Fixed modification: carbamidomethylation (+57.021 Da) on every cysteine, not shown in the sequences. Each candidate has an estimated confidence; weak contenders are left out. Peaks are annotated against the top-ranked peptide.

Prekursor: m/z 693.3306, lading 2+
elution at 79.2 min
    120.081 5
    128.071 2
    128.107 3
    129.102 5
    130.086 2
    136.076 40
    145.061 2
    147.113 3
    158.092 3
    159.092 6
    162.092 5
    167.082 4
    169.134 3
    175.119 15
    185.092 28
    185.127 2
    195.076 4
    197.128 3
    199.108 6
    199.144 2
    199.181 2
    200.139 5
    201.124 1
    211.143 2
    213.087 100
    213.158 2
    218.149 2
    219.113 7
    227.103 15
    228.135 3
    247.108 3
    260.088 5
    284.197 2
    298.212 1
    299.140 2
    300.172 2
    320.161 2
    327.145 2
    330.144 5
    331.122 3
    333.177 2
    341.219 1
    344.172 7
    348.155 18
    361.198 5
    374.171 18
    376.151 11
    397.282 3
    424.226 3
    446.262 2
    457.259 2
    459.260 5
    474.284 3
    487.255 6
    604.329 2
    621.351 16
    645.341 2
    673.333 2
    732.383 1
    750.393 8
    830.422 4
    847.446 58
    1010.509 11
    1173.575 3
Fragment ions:
213.087: b2
847.446: y6
136.076: immonium Y
185.092: a2
348.155: a3
374.171: int(PEF)
621.351: y4
227.103: int(PE)
175.119: y1
376.151: b3
1010.509: y7
750.393: y5
344.172: y2-NH3
199.108: int(PE-CO)
159.092: immonium W
487.255: int(PEFL)
361.198: y2
120.081: immonium F
830.422: y6-NH3
195.076: b2-H2O
474.284: y3
424.226: y6++
1173.575: y8
158.092: y1-NH3
128.071: a1
457.259: y3-NH3
300.172: int(LW)
604.329: y4-NH3
673.333: int(PEFLW)
732.383: y5-H2O
Possible peptides:
  [Delta:H(2)C(2)]-EGYYPEFLWR | 90%
Error: +1.1 ppm
Bonds covered: 8 of 9
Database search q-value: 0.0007
Protein match: Nucleotidyl transferase domain-containing protein (TDE_0603, Q73Q41)
Location: 296-305
Measured neutral mass: 1384.647 Da
Order taken from the database: E1-G2

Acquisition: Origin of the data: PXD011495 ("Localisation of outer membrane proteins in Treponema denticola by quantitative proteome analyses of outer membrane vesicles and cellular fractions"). The sample material stems from Treponema denticola ATCC 35405. Sample details: strain: ATCC 35405. Digest: trypsin. Fragmentation was carried out by HCD, with Q Exactive as the instrument.